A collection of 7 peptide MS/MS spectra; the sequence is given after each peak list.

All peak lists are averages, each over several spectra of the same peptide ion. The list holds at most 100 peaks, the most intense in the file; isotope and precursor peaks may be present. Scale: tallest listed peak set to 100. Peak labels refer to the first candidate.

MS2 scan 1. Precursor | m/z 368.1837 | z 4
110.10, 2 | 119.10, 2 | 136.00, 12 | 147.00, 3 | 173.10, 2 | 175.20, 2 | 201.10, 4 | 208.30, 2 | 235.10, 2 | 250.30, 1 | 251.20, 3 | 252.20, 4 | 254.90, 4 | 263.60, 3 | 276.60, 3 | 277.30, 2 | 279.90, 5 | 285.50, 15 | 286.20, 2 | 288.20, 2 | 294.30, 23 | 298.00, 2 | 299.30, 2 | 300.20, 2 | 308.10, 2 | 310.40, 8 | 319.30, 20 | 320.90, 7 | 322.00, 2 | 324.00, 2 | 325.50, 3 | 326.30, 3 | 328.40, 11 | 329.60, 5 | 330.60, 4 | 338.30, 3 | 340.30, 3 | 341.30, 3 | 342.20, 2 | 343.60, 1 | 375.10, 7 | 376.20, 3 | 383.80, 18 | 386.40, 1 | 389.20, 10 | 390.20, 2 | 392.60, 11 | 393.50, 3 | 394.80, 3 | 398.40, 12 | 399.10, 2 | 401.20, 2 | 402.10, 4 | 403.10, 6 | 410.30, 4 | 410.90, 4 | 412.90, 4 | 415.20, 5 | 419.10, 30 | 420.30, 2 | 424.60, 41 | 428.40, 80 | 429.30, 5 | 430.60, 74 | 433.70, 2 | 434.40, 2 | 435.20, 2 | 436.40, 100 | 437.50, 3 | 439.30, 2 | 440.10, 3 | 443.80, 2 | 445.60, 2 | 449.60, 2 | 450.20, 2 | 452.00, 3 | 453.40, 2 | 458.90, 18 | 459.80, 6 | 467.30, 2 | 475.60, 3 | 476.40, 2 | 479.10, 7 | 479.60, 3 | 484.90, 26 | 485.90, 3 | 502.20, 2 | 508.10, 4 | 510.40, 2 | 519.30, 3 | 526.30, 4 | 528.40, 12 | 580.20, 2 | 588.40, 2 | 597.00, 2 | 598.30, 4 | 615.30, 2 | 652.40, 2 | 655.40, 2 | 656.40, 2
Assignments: y2 +LR (288.20), y3 +T (389.20), y4 +H (526.30), y5 +E (655.40), y5^2 (328.40), y7^2 +AE (428.40), y8^2 +L (484.90), y9^2 +S (528.40), y10^3 +H (398.40), y11^3 +N (436.40), b3 +YNH (415.20), b5 +SL (615.30), y6-18^2 (383.80), y6^2 or y10-18^3 (392.60), Imm-Y (136.00), y3 13C (390.20)
Ranked matches:
1. YNHSLAEEHTLR (99%)
PTMs: none
Formula: C63H96N20O21
Theoretical neutral mass: 1468.7059 Da
Explained intensity: 41%
Protein match: Maltose O-acetyltransferase (maa, P77791)

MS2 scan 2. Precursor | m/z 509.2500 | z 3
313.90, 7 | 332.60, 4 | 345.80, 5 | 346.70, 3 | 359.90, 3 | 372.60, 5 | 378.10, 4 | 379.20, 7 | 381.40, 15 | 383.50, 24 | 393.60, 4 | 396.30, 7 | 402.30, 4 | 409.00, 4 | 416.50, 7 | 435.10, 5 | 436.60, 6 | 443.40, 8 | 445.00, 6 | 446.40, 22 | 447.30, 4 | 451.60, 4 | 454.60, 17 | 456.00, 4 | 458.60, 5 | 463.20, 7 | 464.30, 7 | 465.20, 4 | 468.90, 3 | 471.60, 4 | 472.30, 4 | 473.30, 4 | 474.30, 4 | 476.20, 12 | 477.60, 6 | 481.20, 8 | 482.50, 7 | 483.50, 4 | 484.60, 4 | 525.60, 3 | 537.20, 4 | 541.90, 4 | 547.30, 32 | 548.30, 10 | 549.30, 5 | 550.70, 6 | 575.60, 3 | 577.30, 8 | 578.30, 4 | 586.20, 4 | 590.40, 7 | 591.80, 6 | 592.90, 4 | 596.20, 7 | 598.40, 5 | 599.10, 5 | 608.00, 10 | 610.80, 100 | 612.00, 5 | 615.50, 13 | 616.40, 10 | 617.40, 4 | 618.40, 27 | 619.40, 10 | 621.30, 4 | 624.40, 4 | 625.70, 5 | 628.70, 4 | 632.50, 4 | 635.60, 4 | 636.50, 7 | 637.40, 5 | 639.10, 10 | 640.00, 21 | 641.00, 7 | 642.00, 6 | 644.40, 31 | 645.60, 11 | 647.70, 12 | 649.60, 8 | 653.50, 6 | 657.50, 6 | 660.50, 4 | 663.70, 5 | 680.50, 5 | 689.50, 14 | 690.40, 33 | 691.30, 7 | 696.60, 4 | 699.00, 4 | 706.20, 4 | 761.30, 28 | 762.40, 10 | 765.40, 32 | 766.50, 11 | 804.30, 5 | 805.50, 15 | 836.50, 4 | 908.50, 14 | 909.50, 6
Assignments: y4 (476.20), y5 +A (547.30), y6 +A (618.40), y7 +F (765.40), y7^2 (383.50), y8 +A (836.50), b4 (577.30), b6 +LA (761.30), b6^2 (381.40), b7 +F (908.50), b7^2 (454.60), b11^2 (640.00), b8-18^2 (481.20), b12^2 or b5 (690.40), y5 13C (548.30), b4 13C (578.30), y6 13C (619.40), b6 13C (762.40), y7 13C (766.50), b7 13C (909.50)
Ranked matches:
1. WQDM[Oxidation]LAFAAEVTK (85%)
2. W[Oxidation]QDMLAFAAEVTK (10%)
PTMs: oxidation on M4
Formula: C69H104N16O21S
Theoretical neutral mass: 1524.7283 Da
Explained intensity: 36%
Protein match: ATP synthase subunit delta (atpH, P0ABA4)

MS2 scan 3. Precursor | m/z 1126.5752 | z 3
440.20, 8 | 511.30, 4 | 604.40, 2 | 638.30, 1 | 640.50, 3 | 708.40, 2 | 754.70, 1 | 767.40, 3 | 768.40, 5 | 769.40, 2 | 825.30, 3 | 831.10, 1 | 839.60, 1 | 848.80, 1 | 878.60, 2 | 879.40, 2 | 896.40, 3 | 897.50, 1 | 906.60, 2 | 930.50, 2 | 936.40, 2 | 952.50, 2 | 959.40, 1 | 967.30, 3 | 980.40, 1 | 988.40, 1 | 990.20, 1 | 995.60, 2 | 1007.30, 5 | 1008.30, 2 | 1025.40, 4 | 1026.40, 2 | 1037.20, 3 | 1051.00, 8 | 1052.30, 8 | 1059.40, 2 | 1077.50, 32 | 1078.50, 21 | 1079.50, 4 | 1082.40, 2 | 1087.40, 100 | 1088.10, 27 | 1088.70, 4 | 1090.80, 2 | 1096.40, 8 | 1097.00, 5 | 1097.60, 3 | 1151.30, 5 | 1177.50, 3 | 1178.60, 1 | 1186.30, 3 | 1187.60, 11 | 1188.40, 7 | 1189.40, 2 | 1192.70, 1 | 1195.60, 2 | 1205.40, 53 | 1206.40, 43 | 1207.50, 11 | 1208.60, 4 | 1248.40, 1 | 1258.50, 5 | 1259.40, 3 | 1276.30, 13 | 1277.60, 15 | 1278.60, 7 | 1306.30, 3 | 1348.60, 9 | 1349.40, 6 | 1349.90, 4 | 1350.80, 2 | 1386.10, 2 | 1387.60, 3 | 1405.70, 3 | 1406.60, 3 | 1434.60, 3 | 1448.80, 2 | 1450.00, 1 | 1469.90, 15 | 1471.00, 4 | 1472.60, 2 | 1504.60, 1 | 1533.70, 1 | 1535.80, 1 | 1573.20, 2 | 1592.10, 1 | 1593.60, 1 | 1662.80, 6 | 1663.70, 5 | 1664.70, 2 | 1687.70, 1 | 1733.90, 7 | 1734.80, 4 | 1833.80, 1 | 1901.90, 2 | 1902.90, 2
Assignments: y4 (440.20), y5 +A (511.30), y7 +QE (768.40), y10 +PIV (1077.50), y12 +AE (1277.60), y13 +A (1348.60), y21^2 (1087.40), y23^2 +VV (1186.30), y27^2 (1386.10), b9 (1007.30), b11 +VV (1205.40), b12 +A (1276.30), b14 +PV (1472.60), b20^2 (1051.00), b28^2 (1469.90), b12-18 (1258.50), y7 13C (769.40), b9 13C (1008.30), y10 13C (1078.50), b11 13C (1206.40), y12 13C (1278.60), y13 13C (1349.40)
Ranked matches:
1. YEQSVAEEAVVAPVVEETVAAEPIVQEAPAPR (99%)
PTMs: none
Formula: C149H237N37O52
Theoretical neutral mass: 3376.7038 Da
Explained intensity: 61%
Protein match: Ribonuclease E (rne, P21513)

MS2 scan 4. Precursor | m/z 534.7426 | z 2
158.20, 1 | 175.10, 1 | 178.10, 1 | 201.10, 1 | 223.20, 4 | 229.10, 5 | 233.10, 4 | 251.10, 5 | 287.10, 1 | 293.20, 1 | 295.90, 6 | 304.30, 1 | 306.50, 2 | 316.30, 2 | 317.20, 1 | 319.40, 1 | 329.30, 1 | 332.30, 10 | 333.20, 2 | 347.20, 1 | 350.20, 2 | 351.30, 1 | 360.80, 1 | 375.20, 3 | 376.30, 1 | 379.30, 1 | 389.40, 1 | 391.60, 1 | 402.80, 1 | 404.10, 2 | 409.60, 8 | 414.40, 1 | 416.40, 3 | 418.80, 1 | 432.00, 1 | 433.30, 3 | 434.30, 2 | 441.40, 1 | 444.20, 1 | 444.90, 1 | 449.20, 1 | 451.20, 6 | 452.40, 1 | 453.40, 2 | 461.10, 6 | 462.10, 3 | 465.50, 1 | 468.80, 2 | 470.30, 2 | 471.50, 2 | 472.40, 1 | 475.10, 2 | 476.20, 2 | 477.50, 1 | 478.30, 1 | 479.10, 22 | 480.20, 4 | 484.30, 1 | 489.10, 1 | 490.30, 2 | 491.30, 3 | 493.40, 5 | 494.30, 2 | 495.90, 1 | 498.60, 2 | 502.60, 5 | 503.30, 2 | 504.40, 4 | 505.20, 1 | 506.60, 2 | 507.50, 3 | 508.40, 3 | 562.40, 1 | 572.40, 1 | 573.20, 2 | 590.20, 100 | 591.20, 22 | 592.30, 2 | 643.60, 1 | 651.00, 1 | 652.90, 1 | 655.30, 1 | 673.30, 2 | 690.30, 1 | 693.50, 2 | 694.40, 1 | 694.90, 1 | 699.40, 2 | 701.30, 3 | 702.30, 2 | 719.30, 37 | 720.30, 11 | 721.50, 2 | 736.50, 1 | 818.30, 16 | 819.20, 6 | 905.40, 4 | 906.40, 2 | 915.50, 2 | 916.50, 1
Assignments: y4 (493.40), y5 +P (590.20), y6 +E (719.30), y7 +V (818.30), y7^2 (409.60), y8 +S (905.40), b2 +YS (251.10), b3 +V (350.20), b4 +E (479.10), y6-18 (701.30), b2-18 (233.10), b3-18 (332.30), b4-18 (461.10), a2 (223.20), a4 (451.20), b4 13C (480.20), y4 13C (494.30), y5 13C (591.20), y6 13C (720.30), y7 13C (819.20), y8 13C (906.40)
Ranked matches:
1. YSVEPNGM[Oxidation]R (99%)
PTMs: oxidation on M8
Formula: C44H69N13O16S
Theoretical neutral mass: 1067.4706 Da
Explained intensity: 67%
Protein match: Probable L,D-transpeptidase YnhG (ynhG, P76193)

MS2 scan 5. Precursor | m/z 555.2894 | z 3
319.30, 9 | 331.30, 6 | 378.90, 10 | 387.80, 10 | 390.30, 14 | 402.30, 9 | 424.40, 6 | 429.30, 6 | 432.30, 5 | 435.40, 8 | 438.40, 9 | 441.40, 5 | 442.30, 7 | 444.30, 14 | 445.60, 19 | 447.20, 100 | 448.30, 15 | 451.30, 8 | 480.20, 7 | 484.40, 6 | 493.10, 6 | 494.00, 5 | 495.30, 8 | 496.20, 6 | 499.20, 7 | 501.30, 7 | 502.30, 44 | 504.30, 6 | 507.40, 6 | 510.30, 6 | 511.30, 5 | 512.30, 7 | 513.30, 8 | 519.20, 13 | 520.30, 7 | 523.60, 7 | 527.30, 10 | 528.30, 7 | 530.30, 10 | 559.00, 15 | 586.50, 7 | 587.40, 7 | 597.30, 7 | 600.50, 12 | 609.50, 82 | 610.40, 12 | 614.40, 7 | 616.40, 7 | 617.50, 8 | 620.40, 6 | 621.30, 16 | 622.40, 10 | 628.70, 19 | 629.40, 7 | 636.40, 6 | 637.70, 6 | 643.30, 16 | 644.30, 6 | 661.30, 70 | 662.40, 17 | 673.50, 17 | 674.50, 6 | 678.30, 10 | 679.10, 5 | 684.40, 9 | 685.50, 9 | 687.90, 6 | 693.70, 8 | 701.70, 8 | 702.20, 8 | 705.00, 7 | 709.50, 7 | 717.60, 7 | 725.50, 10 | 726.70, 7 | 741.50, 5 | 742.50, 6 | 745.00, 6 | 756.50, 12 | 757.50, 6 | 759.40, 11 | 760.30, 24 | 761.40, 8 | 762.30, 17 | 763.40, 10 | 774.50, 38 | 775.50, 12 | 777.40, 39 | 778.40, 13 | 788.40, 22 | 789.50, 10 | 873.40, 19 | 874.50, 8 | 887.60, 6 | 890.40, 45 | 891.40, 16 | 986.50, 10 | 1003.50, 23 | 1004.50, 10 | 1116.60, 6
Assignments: y3 +GDK (319.30), y4 +A (390.30), y5 +G (447.20), y7 +LT (661.30), y8 +I (774.50), y8^2 (387.80), y9 +I (887.60), y9^2 (444.30), y14^2 (693.70), b5 (621.30), b6 +G (678.30), b7 +V (777.40), b8 +I (890.40), b9 +I (1003.50), b9^2 (502.30), b10 +L (1116.60), b10^2 (559.00), b11^2 +T (609.50), b13^2 +GA (673.50), b14^2 +G (702.20), y6-18 (530.30), y8-18^2 (378.90), b7-17 (760.30), b11-18^2 (600.50), b15^2 or b7-18 (759.40), y10 or b9-17 (986.50), y5 13C (448.30), y7 13C (662.40), b7-17 13C (761.40), y8 13C (775.50), b7 13C (778.40), b8 13C (891.40), b9 13C (1004.50)
Ranked matches:
1. YDDNIGVIILTGAGDK (99%)
PTMs: none
Formula: C73H118N18O26
Theoretical neutral mass: 1662.8465 Da
Explained intensity: 57%
Protein match: 1,4-dihydroxy-2-naphthoyl-CoA synthase (menB, P0ABU0)

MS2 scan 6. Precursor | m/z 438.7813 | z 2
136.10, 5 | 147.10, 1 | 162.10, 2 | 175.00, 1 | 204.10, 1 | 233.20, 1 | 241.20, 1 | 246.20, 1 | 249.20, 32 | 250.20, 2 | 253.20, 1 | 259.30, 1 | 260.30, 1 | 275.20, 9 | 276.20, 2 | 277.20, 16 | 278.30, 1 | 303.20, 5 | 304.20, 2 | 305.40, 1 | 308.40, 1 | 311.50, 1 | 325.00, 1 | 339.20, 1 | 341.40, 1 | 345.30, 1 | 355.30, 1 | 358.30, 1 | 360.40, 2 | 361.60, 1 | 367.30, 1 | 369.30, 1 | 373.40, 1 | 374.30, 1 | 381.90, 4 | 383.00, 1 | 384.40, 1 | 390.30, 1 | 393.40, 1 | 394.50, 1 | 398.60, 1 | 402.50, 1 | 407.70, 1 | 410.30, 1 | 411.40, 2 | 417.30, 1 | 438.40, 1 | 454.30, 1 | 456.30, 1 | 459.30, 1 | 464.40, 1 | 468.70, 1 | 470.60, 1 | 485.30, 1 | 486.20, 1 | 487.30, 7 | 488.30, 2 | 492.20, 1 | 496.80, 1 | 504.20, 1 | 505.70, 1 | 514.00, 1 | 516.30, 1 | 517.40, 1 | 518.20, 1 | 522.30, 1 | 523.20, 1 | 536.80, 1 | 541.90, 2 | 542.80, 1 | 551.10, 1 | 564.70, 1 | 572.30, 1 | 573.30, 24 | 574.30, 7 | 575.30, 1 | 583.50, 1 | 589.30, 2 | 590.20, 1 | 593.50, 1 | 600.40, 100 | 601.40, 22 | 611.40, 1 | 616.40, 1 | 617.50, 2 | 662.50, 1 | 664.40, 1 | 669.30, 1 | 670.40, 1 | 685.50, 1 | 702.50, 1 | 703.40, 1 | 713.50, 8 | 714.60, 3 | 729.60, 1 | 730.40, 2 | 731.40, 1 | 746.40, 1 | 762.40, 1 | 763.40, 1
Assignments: y5 (600.40), y6 +L (713.50), b2 +YL (277.20), b5 +LNL (617.50), a2 (249.20), y5 13C (601.40), y6 13C (714.60)
Ranked matches:
1. YLLNLLK (99%)
PTMs: none
Formula: C43H73N9O10
Theoretical neutral mass: 875.5480 Da
Explained intensity: 59%
Protein match: Putative esterase YheT (yheT, P45524)

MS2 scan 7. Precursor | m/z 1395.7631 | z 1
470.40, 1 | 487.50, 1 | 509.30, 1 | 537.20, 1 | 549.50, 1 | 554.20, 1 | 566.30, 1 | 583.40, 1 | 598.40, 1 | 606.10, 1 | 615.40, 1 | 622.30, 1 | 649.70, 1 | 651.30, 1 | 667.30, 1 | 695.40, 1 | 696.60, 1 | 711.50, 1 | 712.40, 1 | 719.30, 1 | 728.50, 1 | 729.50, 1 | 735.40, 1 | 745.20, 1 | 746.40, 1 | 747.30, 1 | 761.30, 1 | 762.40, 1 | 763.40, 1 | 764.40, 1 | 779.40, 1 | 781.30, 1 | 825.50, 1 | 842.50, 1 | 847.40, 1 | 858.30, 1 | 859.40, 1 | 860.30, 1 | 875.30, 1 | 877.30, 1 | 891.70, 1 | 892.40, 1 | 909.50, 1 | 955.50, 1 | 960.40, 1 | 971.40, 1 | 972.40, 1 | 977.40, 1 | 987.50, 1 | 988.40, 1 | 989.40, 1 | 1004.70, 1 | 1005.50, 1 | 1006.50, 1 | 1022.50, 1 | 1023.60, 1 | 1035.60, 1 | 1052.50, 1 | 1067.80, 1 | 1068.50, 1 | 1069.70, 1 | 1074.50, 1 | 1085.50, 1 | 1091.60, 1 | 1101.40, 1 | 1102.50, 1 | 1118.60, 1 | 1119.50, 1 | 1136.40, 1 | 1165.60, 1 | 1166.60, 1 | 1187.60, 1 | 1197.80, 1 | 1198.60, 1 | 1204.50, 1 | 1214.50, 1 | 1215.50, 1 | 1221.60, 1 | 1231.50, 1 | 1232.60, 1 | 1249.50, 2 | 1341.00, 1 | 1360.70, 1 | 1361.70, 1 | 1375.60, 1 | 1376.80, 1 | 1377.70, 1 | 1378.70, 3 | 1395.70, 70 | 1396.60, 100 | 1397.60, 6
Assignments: y5 (615.40), y6 +N (729.50), y7 +I (842.50), y8 +L (955.50), y9 +Y (1118.60), y10 +N (1232.60), b5 (667.30), b7 +NQ (909.50), b8 +L (1022.50), b9 +N (1136.40), b10 +I (1249.50), b8-17 (1005.50), b9-17 (1119.50), b10-18 (1231.50), parent-18 (1377.70), parent-17 (1378.70), b8-17 13C (1006.50), b8 13C (1023.60)
Ranked matches:
1. YNYLINQLNIK (99%)
PTMs: none
Formula: C65H102N16O18
Theoretical neutral mass: 1394.7558 Da
Explained intensity: 8%
Protein match: Outer membrane protein TolC (tolC, P02930)

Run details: The sample was taken from Escherichia coli. Peptides were fragmented with CID. Fragment m/z values are accurate only to about 0.5.